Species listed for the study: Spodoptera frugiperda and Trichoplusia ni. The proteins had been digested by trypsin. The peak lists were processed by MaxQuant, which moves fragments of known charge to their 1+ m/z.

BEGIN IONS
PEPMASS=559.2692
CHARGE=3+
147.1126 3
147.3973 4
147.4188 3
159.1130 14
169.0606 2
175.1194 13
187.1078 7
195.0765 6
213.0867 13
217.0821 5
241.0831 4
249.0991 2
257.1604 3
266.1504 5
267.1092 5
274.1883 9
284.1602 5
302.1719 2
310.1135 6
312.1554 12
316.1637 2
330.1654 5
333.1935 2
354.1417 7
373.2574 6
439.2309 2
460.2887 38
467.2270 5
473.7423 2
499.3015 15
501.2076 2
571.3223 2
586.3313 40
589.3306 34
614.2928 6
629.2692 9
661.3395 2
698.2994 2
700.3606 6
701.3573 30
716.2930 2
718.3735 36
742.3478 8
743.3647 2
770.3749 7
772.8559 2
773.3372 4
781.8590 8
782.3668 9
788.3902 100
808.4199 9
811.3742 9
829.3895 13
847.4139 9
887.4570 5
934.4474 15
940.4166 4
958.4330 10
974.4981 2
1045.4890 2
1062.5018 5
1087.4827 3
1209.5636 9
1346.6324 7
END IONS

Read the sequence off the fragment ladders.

Precursor record: m/z 559.2692 | charge 3+ | neutral mass 1674.786 Da.

y ions, from the C-terminus, starting at water plus a proton (19.018):
y1 175.1194: +156.1016 = R
y2 274.1883: +99.0689 = V
y3 373.2574: +99.0691 = V
y4 460.2887: +87.0313 = S
y5 589.3306: +129.0419 = E
y6 718.3735: +129.0429 = E
y7 847.4139: +129.0404 = E
y8 934.4474: +87.0335 = S
y9 1062.5018: +128.0544 = Q
y10 1209.5636: +147.0618 = F
y11 1346.6324: +137.0688 = H
Interval from the last y ion to the full peptide (MH+): 329.16 = a gap that this step does not resolve

b-ion ladder, read starting at the N-terminus, from a single proton (1.007):
b? 330.1654: +329.1581 = a gap that this step does not resolve
b? 467.2270: +137.0616 = H
b? 614.2928: +147.0658 = F
b? 742.3478: +128.0550 = Q
b? 829.3895: +87.0417 = S
b? 958.4330: +129.0435 = E
b? 1087.4827: +129.0497 = E

Partial sequence: [329.1581 Da]HFQSEEESVVR.

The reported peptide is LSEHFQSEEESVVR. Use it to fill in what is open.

Gap 329.1581 -> LSE (329.159)
Whole peptide: calculated 1674.785 Da, measured 1674.786.

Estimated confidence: 0.99
Marked peaks:
ion	m/z
y1	175.1194
y2	274.1883
y3	373.2574
y4	460.2887
y5	589.3306
y6	718.3735
y7	847.4139
y8	934.4474
y9	1062.5018
y10	1209.5636
y11	1346.6324
y13++	781.8590
b3	330.1654
b4	467.2270
b5	614.2928
b6	742.3478
b7	829.3895
b8	958.4330
b9	1087.4827
y2-NH3	257.1604
y5-H2O	571.3223
y6-H2O	700.3606
y6-NH3	701.3573
y9-NH3	1045.4890
y13-H2O++	772.8559
y13-NH3++	773.3372
b3-H2O	312.1554
b7-H2O	811.3742
b8-H2O	940.4166
a3	302.1719
a4	439.2309
internal SV-CO	159.1130
internal SV	187.1078
internal SE	217.0821
internal EH-H2O	249.0991
internal EH	267.1092
internal SEH	354.1417
internal SEHF	501.2076
y13++ iso1	782.3668